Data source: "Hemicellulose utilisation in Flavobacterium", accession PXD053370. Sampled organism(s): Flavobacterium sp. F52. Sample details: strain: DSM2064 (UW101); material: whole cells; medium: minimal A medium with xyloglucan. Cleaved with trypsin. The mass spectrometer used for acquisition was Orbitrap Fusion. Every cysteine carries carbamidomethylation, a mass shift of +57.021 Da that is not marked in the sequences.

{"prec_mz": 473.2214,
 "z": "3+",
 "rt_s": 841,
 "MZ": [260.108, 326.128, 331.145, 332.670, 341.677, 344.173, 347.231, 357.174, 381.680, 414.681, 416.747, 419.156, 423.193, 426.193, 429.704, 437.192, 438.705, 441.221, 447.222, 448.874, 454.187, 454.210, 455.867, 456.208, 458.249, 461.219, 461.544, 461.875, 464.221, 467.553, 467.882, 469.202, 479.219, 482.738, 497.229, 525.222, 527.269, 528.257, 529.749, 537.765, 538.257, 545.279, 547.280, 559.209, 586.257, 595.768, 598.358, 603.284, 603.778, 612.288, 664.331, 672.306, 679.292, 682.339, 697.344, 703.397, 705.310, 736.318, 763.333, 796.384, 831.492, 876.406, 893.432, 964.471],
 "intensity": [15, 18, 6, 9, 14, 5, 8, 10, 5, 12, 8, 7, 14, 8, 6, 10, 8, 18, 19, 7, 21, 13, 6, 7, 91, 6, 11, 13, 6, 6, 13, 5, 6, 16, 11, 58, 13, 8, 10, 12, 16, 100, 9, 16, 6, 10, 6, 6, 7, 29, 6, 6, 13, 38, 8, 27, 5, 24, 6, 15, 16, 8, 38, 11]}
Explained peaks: 458.249 = y3, 545.279 = y4, 682.339 = y5, 341.677 = y5^2, 796.384 = y6, 893.432 = y7, 447.222 = y7^2, 964.471 = y8, 482.738 = y8^2, 612.288 = y10^2, 326.128 = b3, 454.187 = b4, 525.222 = b5, 736.318 = b7, 437.192 = b8^2, 344.173 = y2-17, 441.221 = y3-17, 527.269 = y4-18, 528.257 = y4-17, 664.331 = y5-18, 332.670 = y5-18^2, 876.406 = y7-17, 438.705 = y7-17^2, 537.765 = y9-18^2, 538.257 = y9-17^2, 603.284 = y10-18^2, 603.778 = y10-17^2, 672.306 = y11-17^2, 426.193 = a4, 497.229 = a5, 260.108 = internal MQ, 331.145 = internal MQA
Putative peptide: GHMQAPNHSPWR
Match probability: 99%
Runners-up: none
Molecular formula: C61H88N22O16S
Precursor error: -3.2 ppm
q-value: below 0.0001
Measured neutral mass: 1416.642 Da
Stretches of unproven order: G1-H2, P10-R12